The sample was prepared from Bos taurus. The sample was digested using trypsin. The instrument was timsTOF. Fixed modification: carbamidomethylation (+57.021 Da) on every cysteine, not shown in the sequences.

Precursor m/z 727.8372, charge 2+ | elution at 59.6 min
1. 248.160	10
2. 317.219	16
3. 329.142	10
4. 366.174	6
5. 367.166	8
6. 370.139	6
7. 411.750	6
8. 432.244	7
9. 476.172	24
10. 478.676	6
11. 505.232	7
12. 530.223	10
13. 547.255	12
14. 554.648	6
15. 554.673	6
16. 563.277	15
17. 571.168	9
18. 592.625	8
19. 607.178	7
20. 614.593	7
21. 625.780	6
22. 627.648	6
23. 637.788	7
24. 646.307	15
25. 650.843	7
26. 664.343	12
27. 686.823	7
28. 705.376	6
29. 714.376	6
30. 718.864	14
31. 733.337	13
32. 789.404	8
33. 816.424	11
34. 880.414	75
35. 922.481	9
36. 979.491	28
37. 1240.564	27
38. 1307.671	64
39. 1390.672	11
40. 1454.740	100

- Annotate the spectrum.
  317.219 → y3 +GLK
432.244 → y4 +D
563.277 → y5 +M
880.414 → y8 +GM(ox)L
979.491 → y9 +V
1240.564 → y11 +NM(ox)
329.142 → b3 +VDN
476.172 → b4 +M(ox)
816.424 → y8-CH4SO

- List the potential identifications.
  VDNM(ox)VGM(ox)LMDGLK 95%

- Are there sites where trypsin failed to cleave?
  No missed cleavages.

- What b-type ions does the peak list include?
  b3 and b4.